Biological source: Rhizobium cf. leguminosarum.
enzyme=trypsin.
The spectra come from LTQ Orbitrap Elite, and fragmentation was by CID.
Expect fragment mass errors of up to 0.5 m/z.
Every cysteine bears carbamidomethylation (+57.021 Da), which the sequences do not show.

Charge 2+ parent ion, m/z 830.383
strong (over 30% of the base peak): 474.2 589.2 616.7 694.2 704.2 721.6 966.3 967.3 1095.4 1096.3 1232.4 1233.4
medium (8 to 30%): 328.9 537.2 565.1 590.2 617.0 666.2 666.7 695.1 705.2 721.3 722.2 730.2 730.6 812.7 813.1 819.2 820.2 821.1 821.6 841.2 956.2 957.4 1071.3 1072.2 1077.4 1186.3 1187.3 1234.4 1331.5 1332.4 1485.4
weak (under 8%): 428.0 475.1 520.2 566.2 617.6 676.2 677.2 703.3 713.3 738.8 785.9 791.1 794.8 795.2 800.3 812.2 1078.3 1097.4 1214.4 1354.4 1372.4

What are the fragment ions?
474.2 y4; 589.2 y5 +D; 704.2 y6 +D; 819.2 y7 +D; 966.3 y8 +F; 1095.4 y9 +E; 1232.4 y10 +H; 616.7 y10^2; 1331.5 y11 +V; 666.7 y11^2; 730.2 y12^2 +Q; 795.2 y13^2 +E; 328.9 b3 +AEQ; 428.0 b4 +V; 565.1 b5 +H; 694.2 b6 +E; 841.2 b7 +F; 956.2 b8 +D; 1071.3 b9 +D; 1186.3 b10 +D; 1372.4 b12 +SV; 1485.4 b13 +L; 1077.4 y9-18; 1214.4 y10-18; 721.3 y12-18^2; 676.2 b6-18; 1354.4 b12-18; 537.2 a5; 821.1 prec-18^2; 475.1 y4 isotope; 566.2 b5 isotope; 590.2 y5 isotope; 695.1 b6 isotope; 705.2 y6 isotope; 820.2 y7 isotope; 957.4 b8 isotope; 967.3 y8 isotope; 1072.2 b9 isotope; 1096.3 y9 isotope; 1187.3 b10 isotope; 1233.4 y10 isotope; 1332.4 y11 isotope

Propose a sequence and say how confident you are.
* AEQVHEFDDDSVLR	0.99